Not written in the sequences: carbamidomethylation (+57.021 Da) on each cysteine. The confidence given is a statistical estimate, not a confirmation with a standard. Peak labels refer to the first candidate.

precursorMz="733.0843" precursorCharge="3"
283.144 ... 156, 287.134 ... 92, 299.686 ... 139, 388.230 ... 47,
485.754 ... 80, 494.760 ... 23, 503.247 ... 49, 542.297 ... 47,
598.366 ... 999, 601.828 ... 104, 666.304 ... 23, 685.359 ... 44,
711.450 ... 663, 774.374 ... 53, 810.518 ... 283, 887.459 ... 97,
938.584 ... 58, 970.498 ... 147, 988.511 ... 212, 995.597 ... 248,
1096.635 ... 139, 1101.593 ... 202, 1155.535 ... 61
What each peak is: [(388.230, "y4"), (598.366, "y6"), (299.686, "y6^2"), (711.450, "y7"), (810.518, "y8"), (938.584, "y9"), (995.597, "y10"), (1096.635, "y11"), (774.374, "b8"), (887.459, "b9"), (988.511, "b10"), (494.760, "b10^2"), (1101.593, "b11"), (601.828, "b12^2"), (970.498, "b10-18"), (485.754, "b10-18^2"), (542.297, "b11-18^2"), (685.359, "b14-18^2"), (287.134, "int(TGQ)")]
Sequence: KGVAMTGELTLTGQVLPIGGVR
Chance of being right: 90%
Modifications: none
Formula: C96H169N27O29S
Calculated monoisotopic mass: 2196.2300 Da
Error: +0.5 ppm
Bond coverage: 10 of 21
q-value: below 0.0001
Organism: Pseudomonas putida

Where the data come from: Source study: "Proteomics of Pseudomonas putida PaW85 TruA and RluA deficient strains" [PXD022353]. Sample from Pseudomonas putida KT2440. Experimental condition: strain: PaW85 (KT2440 isogenic); material: whole cells; genotype: rluA deletion; medium: M9 glucose + casamino acids; time: mid-log phase. Protease: trypsin. What were the spectra measured on? LTQ Orbitrap XL.